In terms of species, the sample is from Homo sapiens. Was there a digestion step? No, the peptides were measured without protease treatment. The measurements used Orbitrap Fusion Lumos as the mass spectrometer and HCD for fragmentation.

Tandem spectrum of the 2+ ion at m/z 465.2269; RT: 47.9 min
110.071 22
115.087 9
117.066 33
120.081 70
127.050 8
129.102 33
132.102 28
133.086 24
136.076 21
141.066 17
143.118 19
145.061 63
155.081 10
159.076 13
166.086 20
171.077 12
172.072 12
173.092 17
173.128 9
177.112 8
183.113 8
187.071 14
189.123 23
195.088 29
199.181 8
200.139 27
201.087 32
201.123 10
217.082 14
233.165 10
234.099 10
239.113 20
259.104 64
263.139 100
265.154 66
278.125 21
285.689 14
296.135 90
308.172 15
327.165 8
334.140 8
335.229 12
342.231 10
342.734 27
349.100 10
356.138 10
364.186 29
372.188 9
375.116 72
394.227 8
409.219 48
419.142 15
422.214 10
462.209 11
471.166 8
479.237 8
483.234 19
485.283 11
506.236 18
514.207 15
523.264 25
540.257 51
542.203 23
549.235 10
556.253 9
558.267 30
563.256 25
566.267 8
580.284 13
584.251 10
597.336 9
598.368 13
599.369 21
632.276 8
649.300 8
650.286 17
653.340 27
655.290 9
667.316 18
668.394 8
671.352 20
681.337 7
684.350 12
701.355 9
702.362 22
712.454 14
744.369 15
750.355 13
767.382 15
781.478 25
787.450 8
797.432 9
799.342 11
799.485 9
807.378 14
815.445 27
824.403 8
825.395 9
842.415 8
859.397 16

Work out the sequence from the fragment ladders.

For the precursor at m/z 465.2269 in charge state 2+, the neutral mass is 928.439 Da.

y ions, from the C-terminus, starting at water plus a proton (19.018):
y1 166.086: +147.068 = F
y2 263.139: +97.053 = P
y3 364.186: +101.047 = T
y5 558.267: +194.081 = a gap (could be G + H, in either order)
y6 671.352: +113.085 = L/I
y8 842.415: +171.063 = a gap (could be G + N, in either order)
The last y ion falls 87.03 short of MH+, which corresponds to S

b ions: N-terminus first, starting mass one proton (1.007):
b2 145.061: +144.054 = a gap (could be G + S, in either order)
b3 259.104: +114.043 = N
b4 372.188: +113.084 = L/I
b6 566.267: +194.079 = a gap (could be G + H, in either order)
b7 667.316: +101.049 = T
From the last b ion up to MH+ less water: 244.12 = a gap (could be F + P, or L/I + M, in either order)

Given the precursor mass, the b ion at 145.061 and the y ion at 842.415 break bonds that are 57.02 apart: G

Putting the steps together: SGNL<194.079>TPF. This is not a full sequence. L stands for leucine or isoleucine, which have the same mass.

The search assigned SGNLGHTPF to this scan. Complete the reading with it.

GH weighs 194.080, for the gap of 194.079.
The peptide's calculated mass is 928.440 Da.

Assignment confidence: 99%
Peak identities:
110.071 → immonium H
117.066 → a2
120.081 → immonium F
127.050 → b2-H2O
145.061 → b2
166.086 → y1
259.104 → b3
263.139 → y2
278.125 → internal GHT-H2O
296.135 → internal GHT
308.172 → internal LGH
364.186 → y3
372.188 → b4
409.219 → internal LGHT
422.214 → internal NLGH
483.234 → y4-H2O
540.257 → y5-H2O
558.267 → y5
566.267 → b6
649.300 → b7-H2O
650.286 → b7-NH3
653.340 → y6-H2O
667.316 → b7
671.352 → y6
767.382 → y7-H2O
824.403 → y8-H2O
825.395 → y8-NH3
842.415 → y8
Probable second peptide in the scan: ADM[+15.9949]AHISGL (2+), giving y1 132.102, b2 187.071, y2 189.123, b5 542.203, y6 597.336, b6 655.290, y7 744.369, b8 799.342, y8 859.397